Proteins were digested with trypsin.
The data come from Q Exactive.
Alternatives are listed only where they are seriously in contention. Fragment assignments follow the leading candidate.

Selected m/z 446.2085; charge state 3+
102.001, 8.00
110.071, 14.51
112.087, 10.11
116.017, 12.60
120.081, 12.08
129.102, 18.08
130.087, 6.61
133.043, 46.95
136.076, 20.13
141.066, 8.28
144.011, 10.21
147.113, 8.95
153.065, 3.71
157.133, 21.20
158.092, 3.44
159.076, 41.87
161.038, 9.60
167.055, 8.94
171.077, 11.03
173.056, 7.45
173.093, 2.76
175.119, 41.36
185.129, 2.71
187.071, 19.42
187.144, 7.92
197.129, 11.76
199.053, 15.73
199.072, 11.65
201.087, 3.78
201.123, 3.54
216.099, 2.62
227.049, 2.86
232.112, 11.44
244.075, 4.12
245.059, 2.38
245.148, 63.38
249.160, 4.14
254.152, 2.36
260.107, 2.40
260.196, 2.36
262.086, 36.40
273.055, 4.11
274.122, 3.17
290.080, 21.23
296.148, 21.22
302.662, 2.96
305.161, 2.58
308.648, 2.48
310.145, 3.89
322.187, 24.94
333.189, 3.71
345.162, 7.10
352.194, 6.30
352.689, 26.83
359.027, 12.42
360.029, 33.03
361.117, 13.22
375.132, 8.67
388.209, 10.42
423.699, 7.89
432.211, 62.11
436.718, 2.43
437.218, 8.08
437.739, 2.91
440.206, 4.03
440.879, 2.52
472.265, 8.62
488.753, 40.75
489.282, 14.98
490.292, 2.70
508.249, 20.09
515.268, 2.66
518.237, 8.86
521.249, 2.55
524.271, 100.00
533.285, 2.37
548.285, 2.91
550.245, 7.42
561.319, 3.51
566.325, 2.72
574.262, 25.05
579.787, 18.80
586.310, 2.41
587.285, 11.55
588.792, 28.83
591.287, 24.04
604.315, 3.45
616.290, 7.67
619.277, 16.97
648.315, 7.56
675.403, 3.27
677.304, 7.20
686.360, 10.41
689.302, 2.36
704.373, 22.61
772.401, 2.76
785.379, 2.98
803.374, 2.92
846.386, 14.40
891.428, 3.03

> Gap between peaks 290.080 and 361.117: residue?
Observed 71.037, residue mass 71.037, matched to alanine (A).

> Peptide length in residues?
It contains 11 residues.

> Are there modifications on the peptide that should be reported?
Yes, the peptide bears carbamidomethylation on C1 and carbamidomethylation on C5.

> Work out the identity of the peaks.
imm(R-NH3) = 112.087; a1 = 133.043; internal GT-H2O = 141.066; internal AI-CO = 157.133; y1-NH3 = 158.092; internal GT = 159.076; internal DG = 173.056; internal EA-CO = 173.093; y1 = 175.119; internal AI = 185.129; internal EA = 201.087; internal C(cam)V-CO = 232.112; y4^2 = 245.148; internal C(cam)V = 260.107; a2 = 262.086; internal IC(cam) = 274.122; b2 = 290.080; y5^2 = 302.662; y6^2 = 352.194; b3 = 361.117; internal C(cam)VD = 375.132; y7-NH3^2 = 423.699; y7^2 = 432.211; parent-H2O^3 = 440.206; y4-NH3 = 472.265; y8^2 = 488.753; y9-H2O^2 = 515.268; y9^2 = 524.271; y10-H2O^2 = 579.787; y5-H2O = 586.310; y5-NH3 = 587.285; y10^2 = 588.792; y5 = 604.315; y6-NH3 = 686.360; y7-NH3 = 846.386

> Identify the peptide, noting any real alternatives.
C(cam)EAIC(cam)VDGTRR
Probability: 0.99

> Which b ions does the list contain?
b2 and b3.